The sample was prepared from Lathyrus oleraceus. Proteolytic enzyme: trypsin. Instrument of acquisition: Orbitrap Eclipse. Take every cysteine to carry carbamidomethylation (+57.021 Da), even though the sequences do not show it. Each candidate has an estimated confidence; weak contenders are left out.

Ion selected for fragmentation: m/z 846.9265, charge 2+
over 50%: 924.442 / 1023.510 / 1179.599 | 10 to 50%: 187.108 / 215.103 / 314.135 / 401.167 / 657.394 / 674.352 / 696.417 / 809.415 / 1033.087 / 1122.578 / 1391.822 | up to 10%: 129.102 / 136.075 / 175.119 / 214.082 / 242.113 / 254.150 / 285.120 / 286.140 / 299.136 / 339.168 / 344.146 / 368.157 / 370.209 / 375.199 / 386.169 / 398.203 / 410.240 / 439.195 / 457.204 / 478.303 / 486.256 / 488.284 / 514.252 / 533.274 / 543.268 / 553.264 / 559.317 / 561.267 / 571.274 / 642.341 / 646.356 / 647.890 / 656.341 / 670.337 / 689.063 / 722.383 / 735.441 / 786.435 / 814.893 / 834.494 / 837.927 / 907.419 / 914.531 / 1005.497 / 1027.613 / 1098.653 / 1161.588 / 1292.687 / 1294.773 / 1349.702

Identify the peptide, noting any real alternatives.
DVEGIGVVN[+0.9840]SYALAER (confident, 99%)

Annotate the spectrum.
1179.60 y11, 1023.51 y9, 924.44 y8, 809.42 y7, 401.17 b4, 187.11 a2, 215.10 b2, 1122.58 y10, 1349.70 y13, 175.12 y1, 571.27 b6, 722.38 y6, 344.15 b3, 486.26 a5, 1292.69 y12, 375.20 y3, 553.26 b6-18, 136.08 imm. Y, 1161.59 y11-18, 514.25 b5, 670.34 b7, 559.32 y5, 642.34 a7, 488.28 y4, 907.42 y8-17, 1005.50 y9-18, 286.14 internal-VEG, 837.93 p-18^2

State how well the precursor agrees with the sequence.
+1.1 ppm, based on a calculated m/z of 846.9256.

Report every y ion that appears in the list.
y1, y3, y4, y5, y6, y7, y8, y9, y10, y11, y12 and y13.

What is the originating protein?
Protein TRIGALACTOSYLDIACYLGLYCEROL 2 (KIW84_020685, A0A9D5B2Y1, Pisum sativum), residues 254 to 269.

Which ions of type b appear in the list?
b2, b3, b4, b5, b6 and b7.